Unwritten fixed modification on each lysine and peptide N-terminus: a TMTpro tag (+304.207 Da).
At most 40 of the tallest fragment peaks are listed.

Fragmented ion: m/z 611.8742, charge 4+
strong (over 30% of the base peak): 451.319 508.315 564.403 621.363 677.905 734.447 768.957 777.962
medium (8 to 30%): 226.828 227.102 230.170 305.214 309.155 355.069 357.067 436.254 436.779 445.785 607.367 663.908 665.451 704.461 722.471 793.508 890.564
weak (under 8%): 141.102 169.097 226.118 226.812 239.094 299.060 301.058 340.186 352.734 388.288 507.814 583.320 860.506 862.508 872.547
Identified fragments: 451.319 is y1 | 564.403 is y2 | 665.451 is y3 | 722.471 is y4 | 793.508 is y5 | 890.564 is y6 | 445.785 is y6++ | 436.254 is b1 | 583.320 is b2 | 508.315 is b3++ | 621.363 is b5++ | 677.905 is b6++ | 734.447 is b7++ | 777.962 is b8++ | 704.461 is y4-H2O | 352.734 is y4-H2O++ | 872.547 is y6-H2O | 436.779 is y6-H2O++ | 768.957 is b8-H2O++ | 607.367 is precursor-H2O++++ | 141.102 is int PA-CO | 169.097 is int PA | 226.118 is int PAG | 227.102 is int PE | 340.186 is int PEL | 305.214 is intact tag
Interpretation: MFKPELLSPAGTLK
Match probability: 99%
Formula: C95[13C]21H193N19[15N]6O28S | Theoretical neutral mass: 2443.4694 Da | Share of listed intensity explained: 84% | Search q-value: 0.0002 | Precursor neutral mass: 2443.468 Da | Order taken from the database: P4-E5

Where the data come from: Cleaved with trypsin. Run on Orbitrap Fusion Lumos.